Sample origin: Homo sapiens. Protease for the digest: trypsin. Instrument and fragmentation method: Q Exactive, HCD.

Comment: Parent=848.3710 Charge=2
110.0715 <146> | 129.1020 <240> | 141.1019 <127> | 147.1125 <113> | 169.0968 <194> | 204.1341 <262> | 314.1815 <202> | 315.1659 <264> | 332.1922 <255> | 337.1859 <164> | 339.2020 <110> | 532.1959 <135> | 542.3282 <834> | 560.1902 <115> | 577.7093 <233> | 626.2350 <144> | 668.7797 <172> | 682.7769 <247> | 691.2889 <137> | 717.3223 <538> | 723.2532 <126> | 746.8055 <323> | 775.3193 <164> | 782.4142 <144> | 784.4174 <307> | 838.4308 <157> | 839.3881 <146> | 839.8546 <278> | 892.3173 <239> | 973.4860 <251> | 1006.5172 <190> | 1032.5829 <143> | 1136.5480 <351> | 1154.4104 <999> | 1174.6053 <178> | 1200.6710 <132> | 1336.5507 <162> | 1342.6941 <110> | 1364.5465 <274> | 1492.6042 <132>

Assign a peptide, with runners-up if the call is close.
FDC[Carbamidomethyl]HYC[Carbamidomethyl]RDPLQGK
Reliability: near certain, 99%

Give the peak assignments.
H immonium = 110.0715, y1-H2O = 129.1020, y1 = 147.1125, y2 = 204.1341, y3-H2O = 314.1815, y3-NH3 = 315.1659, y3 = 332.1922, int. PLQ = 339.2020, a4 = 532.1959, y5 = 542.3282, b4 = 560.1902, b8^2 = 577.7093, b9^2 = 626.2350, b10^2 = 682.7769, y11^2 = 717.3223, b5 = 723.2532, b11^2 = 746.8055, b12^2 = 775.3193, precursor-NH3^2 = 839.8546, y8 = 973.4860, y9 = 1136.5480, b8 = 1154.4104, a10 = 1336.5507, b10 = 1364.5465, b11 = 1492.6042